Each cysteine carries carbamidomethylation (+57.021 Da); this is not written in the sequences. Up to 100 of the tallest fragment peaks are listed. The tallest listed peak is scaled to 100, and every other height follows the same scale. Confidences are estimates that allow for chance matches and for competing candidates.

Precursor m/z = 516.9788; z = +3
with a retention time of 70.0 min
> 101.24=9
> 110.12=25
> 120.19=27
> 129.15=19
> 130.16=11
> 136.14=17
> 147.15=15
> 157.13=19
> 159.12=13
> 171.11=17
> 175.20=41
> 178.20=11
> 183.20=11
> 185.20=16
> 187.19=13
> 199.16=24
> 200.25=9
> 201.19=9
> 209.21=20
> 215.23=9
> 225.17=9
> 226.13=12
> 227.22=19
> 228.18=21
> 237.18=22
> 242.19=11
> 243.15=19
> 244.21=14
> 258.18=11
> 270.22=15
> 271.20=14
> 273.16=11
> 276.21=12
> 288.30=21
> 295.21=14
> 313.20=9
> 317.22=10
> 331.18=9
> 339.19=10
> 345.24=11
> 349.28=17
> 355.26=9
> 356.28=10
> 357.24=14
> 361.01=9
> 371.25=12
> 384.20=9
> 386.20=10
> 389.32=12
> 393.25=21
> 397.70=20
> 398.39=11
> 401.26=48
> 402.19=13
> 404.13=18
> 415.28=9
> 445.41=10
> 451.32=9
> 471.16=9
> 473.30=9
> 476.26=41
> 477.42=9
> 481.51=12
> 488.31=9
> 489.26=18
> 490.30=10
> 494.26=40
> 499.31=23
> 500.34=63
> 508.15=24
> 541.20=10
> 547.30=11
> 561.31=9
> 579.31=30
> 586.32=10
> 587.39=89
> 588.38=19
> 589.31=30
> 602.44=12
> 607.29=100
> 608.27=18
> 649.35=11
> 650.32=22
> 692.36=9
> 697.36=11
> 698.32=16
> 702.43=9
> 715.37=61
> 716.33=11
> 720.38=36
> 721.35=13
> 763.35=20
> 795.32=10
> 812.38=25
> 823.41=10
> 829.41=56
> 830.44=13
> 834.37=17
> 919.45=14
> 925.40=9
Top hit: HVGVTLLNQSVLLR [confident]
Molecular formula: C69H121N21O19; Calculated mass: 1547.9148 Da; Mass error: -0.1 ppm; Backbone bonds with an ion: 10 of 13; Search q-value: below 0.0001; Measured neutral mass: 1547.915 Da
Identified fragments: 157.13 is y1-H2O, 175.20 is y1, 237.18 is b2, 270.22 is y2-H2O, 393.25 is b4, 401.26 is y3, 402.19 is y3 13C, 415.28 is y7^2, 476.26 is b5-H2O, 477.42 is b5-H2O 13C, 494.26 is b5, 500.34 is y4, 579.31 is a6 or y10^2, 587.39 is y5, 588.38 is y5 13C, 589.31 is b6-H2O, 607.29 is b6, 608.27 is b6 13C, 715.37 is y6, 716.33 is y6 13C, 720.38 is b7, 721.35 is b7 13C, 829.41 is y7, 830.44 is y7 13C, 834.37 is b8

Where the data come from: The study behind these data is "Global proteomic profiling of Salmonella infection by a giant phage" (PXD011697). Source species: Salmonella phage SPN3US. Sample conditions: material: cells; medium: M9CA medium with glucose. Digestion was done with trypsin. The instrument was Orbitrap Fusion Lumos. Fragment m/z values are accurate only to about 0.5.